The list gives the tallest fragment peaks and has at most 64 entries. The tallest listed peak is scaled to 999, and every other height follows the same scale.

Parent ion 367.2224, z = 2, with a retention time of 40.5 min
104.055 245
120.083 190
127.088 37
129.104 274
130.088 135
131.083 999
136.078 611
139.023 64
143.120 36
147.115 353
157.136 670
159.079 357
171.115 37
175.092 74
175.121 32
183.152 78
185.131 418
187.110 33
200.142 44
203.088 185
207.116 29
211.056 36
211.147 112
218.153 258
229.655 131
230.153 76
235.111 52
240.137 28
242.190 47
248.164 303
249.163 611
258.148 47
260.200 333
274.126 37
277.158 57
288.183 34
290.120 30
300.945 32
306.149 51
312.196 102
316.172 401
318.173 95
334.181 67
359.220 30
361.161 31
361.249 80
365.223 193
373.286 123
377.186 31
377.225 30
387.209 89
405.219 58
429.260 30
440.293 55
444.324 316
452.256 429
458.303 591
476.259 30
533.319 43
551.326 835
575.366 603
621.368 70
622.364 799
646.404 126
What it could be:
1. SAMAILK (0.99)
Molecular formula: C32H60N8O9S; Cleavages seen: 6 of 6; Observed mass: 732.430 Da
Fragment ions: 104.055 (imm M), 129.104 (y1-H2O), 130.088 (y1-NH3), 131.083 (a2), 147.115 (y1), 159.079 (b2), 242.190 (y2-H2O), 260.200 (y2), 274.126 (internal-AMA), 288.183 (y5^2), 290.120 (b3), 316.172 (internal-MAI), 361.161 (b4), 373.286 (y3), 387.209 (internal-AMAI), 429.260 (internal-MAIL), 444.324 (y4), 575.366 (y5), 646.404 (y6)

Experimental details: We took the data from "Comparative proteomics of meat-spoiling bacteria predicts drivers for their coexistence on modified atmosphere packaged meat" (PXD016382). The sample: material: bacterial cells; medium: meat simulation medium; time: exponential growth phase. Proteolysis: trypsin. Spectra from Q Exactive HF-X, fragmentation method HCD.